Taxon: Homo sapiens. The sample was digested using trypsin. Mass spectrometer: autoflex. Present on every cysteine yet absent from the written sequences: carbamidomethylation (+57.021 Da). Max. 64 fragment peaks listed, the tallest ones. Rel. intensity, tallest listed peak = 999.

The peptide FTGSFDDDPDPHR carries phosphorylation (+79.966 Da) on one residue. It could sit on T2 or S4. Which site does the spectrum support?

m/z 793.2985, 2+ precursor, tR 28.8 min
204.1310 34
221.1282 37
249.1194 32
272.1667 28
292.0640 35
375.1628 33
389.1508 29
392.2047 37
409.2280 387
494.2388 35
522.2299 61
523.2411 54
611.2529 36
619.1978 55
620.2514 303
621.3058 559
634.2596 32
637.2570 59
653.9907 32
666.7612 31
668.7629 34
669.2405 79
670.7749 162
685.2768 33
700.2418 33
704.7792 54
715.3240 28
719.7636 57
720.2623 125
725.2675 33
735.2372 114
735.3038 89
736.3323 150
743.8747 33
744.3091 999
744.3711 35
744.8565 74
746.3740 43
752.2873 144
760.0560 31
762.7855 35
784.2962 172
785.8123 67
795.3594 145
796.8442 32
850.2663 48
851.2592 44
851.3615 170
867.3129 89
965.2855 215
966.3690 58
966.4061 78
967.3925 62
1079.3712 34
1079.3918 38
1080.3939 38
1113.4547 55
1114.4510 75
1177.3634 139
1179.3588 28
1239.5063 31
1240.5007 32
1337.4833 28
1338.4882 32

Site assignment: S4 (FTGS[+79.9663]FDDDPDPHR). Evidence: b2 at 249.1194, y11²⁺ at 669.2405 and y11 at 1337.4833. Fits S4. Does not fit T2.

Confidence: near certain
Fragment matches: a2 (221.1282), b2 (249.1194), b4-H3PO4 (375.1628), y3-NH3 (392.2047), y3 (409.2280), b5-H3PO4 (522.2299), y11-H3PO4²⁺ (620.2514), y5 (621.3058), b6-H3PO4 (637.2570), y11²⁺ (669.2405), y12-H3PO4²⁺ (670.7749), y12²⁺ (719.7636), b6 (735.2372), y6 (736.3323), precursor-H3PO4²⁺ (744.3091), b7-H3PO4 (752.2873), precursor-H2O²⁺ (784.2962), b7 (850.2663), y7 (851.3615), b8-H3PO4 (867.3129), b8 (965.2855), b10-H3PO4 (1079.3918), b10-H3PO4 isotope (1080.3939), y9 (1113.4547), y9 isotope (1114.4510), b10 (1177.3634), y11-H3PO4 (1239.5063), y11-H3PO4 isotope (1240.5007), y11 (1337.4833), y11 isotope (1338.4882)